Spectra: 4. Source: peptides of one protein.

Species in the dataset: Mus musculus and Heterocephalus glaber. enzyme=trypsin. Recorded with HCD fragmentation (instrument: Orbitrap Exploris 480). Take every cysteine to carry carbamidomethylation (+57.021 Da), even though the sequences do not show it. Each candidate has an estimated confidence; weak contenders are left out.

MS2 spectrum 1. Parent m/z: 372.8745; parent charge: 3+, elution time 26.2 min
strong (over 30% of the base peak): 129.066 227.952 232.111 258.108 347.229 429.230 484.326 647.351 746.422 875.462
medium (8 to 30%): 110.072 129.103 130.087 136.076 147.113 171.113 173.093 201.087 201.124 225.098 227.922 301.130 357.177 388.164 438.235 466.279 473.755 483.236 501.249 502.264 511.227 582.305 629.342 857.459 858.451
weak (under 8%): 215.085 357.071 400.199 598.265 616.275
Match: IGAEVYHSLK (confidence 0.99)
Matched peaks: 647.351 [y5], 746.422 [y6], 129.066 [int(GA)], 258.108 [int(GAE)], 429.230 [y7-H2O 2+], 875.462 [y7], 347.229 [y3], 147.113 [y1], 301.130 [int(YH)], 857.459 [y7-H2O], 129.103 [y1-H2O], 201.087 [int(AE)], 110.072 [H immonium], 466.279 [y4-H2O], 173.093 [int(AE-CO)], 438.235 [y7 2+], 130.087 [y1-NH3], 502.264 [y9 2+], 473.755 [y8 2+], 201.124 [int(SL)], 225.098 [int(HS)], 357.177 [int(GAEV)], 388.164 [int(YHS)], 171.113 [b2], 629.342 [y5-H2O], 136.076 [Y immonium], 501.249 [int(YHSL)], 400.199 [int(VYH)]

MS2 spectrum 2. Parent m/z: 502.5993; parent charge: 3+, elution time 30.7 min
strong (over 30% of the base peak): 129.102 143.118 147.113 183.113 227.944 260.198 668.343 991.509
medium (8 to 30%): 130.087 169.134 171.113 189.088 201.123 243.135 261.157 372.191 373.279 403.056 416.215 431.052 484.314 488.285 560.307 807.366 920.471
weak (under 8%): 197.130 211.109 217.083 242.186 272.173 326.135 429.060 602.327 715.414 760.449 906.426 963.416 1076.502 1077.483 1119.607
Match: AVSEKACNCLLLK (confidence 0.99)
Matched peaks: 143.118 [a2], 129.102 [y1-H2O], 991.509 [y8], 260.198 [y2], 668.343 [y11 2+], 147.113 [y1], 560.307 [y9 2+], 171.113 [b2], 920.471 [y7], 130.087 [y1-NH3], 416.215 [int(SEKA)], 373.279 [y3], 189.088 [int(SE-CO)], 217.083 [int(SE)], 1119.607 [y9], 242.186 [y2-H2O]

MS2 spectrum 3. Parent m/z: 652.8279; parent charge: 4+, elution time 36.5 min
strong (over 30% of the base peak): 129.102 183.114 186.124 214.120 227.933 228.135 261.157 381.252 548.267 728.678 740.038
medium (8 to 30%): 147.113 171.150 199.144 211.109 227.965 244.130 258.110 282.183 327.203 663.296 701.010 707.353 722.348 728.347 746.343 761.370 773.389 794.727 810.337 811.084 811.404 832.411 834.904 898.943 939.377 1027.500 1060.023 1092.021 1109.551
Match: LNVVEQEKIDKLM[Oxidation]IEM[Oxidation]DGTENK (confidence 0.99)
Matched peaks: 228.135 [b2], 129.102 [y1-H2O], 186.124 [int(NV-CO)], 261.157 [y2], 214.120 [int(NV)], 728.678 [y18 3+ M+1], 548.267 [y5], 761.370 [y19 3+], 939.377 [y8], 211.109 [b2-NH3], 171.150 [int(VV-CO)], 728.347 [y18 3+], 832.411 [y21 3+], 1092.021 [y18 2+], 810.337 [y7], 1060.023 [y18-CH4SO 2+], 898.943 [y15 2+], 147.113 [y1], 244.130 [y2-NH3], 834.904 [y14 2+], 663.296 [y6], 258.110 [int(EQ)], 327.203 [b3], 199.144 [int(VV)], 1027.500 [y17 2+]

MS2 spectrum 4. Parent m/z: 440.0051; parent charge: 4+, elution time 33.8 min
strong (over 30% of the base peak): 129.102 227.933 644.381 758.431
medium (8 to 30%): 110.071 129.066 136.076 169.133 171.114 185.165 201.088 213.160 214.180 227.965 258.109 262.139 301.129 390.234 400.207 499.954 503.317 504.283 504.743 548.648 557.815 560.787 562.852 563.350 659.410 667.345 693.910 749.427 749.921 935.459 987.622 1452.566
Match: IGAEVYHSLKGVIKDK (confidence 0.99)
Matched peaks: 644.381 [y11 2+], 129.102 [y1-H2O], 758.431 [y13 2+], 693.910 [y12 2+], 110.071 [H immonium], 659.410 [y6], 258.109 [int(GAE)], 262.139 [y2], 749.921 [y13-NH3 2+], 136.076 [Y immonium], 390.234 [y3], 987.622 [y9], 749.427 [y13-H2O 2+], 548.648 [y15 3+], 171.114 [b2], 562.852 [y10 2+], 503.317 [y4]

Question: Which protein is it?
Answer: phosphopyruvate hydratase (Eno1, G5C546, Heterocephalus glaber).

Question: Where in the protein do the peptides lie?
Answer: LNVVEQEKIDKLMIEMDGTENK (82-103), IGAEVYHSLK (184-193), IGAEVYHSLKGVIKDK (184-199), AVSEKACNCLLLK (331-343).

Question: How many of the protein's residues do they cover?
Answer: covered=51; length=434 residues; coverage=12%